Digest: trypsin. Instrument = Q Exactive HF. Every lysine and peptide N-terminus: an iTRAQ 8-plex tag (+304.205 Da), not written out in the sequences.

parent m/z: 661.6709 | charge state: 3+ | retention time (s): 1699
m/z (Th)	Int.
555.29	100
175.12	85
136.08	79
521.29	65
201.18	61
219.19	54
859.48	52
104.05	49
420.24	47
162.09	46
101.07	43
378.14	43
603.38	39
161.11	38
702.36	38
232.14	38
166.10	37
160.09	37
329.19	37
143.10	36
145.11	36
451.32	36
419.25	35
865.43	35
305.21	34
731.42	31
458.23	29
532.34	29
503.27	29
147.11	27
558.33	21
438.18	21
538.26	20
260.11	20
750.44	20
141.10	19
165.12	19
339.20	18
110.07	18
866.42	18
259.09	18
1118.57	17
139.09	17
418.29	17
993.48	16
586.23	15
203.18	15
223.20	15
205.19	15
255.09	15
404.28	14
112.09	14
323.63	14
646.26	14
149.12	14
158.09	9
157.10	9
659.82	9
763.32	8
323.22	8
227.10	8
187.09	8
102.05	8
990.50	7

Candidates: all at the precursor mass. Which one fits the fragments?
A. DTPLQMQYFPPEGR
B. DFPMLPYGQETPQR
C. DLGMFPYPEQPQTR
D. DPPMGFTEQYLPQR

Best fit: A
The counts of b and y ions that match are 12 for A, 3 for B, 2 for C and 2 for D.

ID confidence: near certain, 99%
Explained peaks: imm(Q) 101.07; imm(E) 102.05; imm(M) 104.05; imm(R-NH3) 112.09; imm(Y) 136.08; y1-NH3 158.09; y1 175.12; int(PE) 227.10; y2 232.14; int(QM) 260.11; tag ion 305.21; int(PLQ) 339.20; b1 420.24; y4 458.23; b2-H2O 503.27; b2 521.29; y5-NH3 538.26; y5 555.29; y6 702.36; b4 731.42; b5 859.48; y7 865.43; y8 993.48; b7 1118.57